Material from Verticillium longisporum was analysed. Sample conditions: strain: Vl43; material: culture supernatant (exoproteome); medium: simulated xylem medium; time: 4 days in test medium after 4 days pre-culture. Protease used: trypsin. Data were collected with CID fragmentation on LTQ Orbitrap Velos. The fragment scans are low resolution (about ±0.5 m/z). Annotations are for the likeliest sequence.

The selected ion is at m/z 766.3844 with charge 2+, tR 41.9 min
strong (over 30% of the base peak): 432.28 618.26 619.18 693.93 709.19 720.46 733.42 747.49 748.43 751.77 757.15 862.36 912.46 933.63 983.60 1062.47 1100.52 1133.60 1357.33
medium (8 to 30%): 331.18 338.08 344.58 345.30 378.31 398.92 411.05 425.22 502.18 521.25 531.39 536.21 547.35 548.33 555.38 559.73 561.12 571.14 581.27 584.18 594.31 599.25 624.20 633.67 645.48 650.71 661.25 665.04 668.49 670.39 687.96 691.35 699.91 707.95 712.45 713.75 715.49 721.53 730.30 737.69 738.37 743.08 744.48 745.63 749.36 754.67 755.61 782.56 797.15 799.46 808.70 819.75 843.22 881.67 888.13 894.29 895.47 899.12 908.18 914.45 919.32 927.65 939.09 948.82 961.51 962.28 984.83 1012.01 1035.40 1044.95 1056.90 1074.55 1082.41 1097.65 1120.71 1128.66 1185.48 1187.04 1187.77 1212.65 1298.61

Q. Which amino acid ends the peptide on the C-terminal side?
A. Arginine, R.

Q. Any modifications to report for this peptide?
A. Nope.

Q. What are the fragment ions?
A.
432.28  y4
618.26  y6
757.15  p-H2O²⁺
933.63  y9
1062.47  y10
1133.60  y11
1100.52  b11
862.36  y8
733.42  y7
619.18  y6 M+1
799.46  b8
345.30  y3
914.45  b9
670.39  b7
531.39  y5
599.25  b6
581.27  b6-H2O

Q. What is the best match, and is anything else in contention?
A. GIDIAEAEDSVSAVR [almost certain, 99%]

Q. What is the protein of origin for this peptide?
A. DUF7907 domain-containing protein (BN1708_005954, A0A0G4MFM2), residues 120 to 134 (not unique: other genes encoding it, 3).

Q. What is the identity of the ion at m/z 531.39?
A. Peak at m/z 531.39, assigned y5: the last 5 residues (VSAVR), charge 1+.

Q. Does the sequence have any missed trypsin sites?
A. There are none.